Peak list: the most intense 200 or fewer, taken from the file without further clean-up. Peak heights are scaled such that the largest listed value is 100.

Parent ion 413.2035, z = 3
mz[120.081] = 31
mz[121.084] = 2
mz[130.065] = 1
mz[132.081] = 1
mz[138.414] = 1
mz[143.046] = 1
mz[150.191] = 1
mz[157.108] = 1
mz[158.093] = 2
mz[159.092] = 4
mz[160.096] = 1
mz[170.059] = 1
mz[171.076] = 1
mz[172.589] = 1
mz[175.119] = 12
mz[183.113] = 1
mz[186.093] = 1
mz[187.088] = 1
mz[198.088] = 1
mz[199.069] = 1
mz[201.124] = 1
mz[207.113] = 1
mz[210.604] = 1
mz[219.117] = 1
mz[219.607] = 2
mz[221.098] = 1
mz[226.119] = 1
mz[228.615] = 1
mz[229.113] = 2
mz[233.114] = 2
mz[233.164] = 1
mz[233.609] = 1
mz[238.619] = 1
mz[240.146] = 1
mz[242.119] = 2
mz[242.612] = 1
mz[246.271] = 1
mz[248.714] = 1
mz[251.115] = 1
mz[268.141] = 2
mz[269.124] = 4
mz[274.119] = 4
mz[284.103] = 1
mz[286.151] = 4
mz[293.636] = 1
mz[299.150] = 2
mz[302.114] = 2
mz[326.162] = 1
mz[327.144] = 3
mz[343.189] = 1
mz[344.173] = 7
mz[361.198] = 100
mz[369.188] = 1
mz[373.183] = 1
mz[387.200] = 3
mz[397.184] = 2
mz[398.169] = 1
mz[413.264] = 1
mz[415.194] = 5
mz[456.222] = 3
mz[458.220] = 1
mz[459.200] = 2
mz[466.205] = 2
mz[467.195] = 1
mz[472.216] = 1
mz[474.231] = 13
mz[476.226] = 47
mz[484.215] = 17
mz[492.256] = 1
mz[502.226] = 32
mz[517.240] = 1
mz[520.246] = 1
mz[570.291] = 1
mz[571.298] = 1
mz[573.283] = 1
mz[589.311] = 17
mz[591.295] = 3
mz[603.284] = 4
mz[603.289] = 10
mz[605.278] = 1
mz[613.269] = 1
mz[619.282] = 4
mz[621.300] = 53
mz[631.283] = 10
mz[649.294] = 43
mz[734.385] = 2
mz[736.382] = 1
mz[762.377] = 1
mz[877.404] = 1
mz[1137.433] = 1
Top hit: ERESFLDWR [99%]
Modifications: none
Calculated monoisotopic mass: 1236.5887 Da
Precursor error: -0.1 ppm
Intensity explained: 88%
Backbone bonds with an ion: 7 of 8
Observed mass: 1236.589 Da
Residues the ladder does not order: E1-R2
Fragment annotation: [(361.198, "y(2)"), (621.300, "a(5)"), (476.226, "y(3)"), (649.294, "b(5)"), (502.226, "b(4)"), (120.081, "Imm-F"), (484.215, "b(4)-H2O"), (589.311, "y(4)"), (474.231, "a(4)"), (175.119, "y(1)"), (631.283, "b(5)-H2O"), (344.173, "y(2)-NH3"), (415.194, "b(3)"), (269.124, "b(2)-NH3"), (274.119, "int. DW-CO"), (286.151, "b(2)"), (159.092, "Imm-W"), (387.200, "a(3)"), (268.141, "b(2)-H2O"), (158.093, "y(1)-NH3"), (121.084, "Imm-F isotope"), (302.114, "int. DW"), (459.200, "y(3)-NH3"), (734.385, "a(6)"), (397.184, "b(3)-H2O"), (373.183, "b(6)-NH3++"), (571.298, "y(4)-H2O"), (458.220, "y(3)-H2O"), (157.108, "y(1)-H2O"), (398.169, "b(3)-NH3"), (736.382, "y(5)"), (343.189, "y(2)-H2O"), (762.377, "b(6)"), (877.404, "b(7)"), (172.589, "y(2)-NH3++"), (242.612, "b(4)-H2O++"), (238.619, "y(3)++"), (160.096, "Imm-W isotope")]

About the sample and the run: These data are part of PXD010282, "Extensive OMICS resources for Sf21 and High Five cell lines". Species listed for the study: Spodoptera frugiperda and Trichoplusia ni. Conditions of this sample: strain: High Five; material: cells; extract: tryptic peptides, high pH reversed-phase prefractionated; method: MaxQuant Andromeda peak list, HCD FTMS. Digest: trypsin. Charge deconvolution was applied to those fragments whose charge was readable.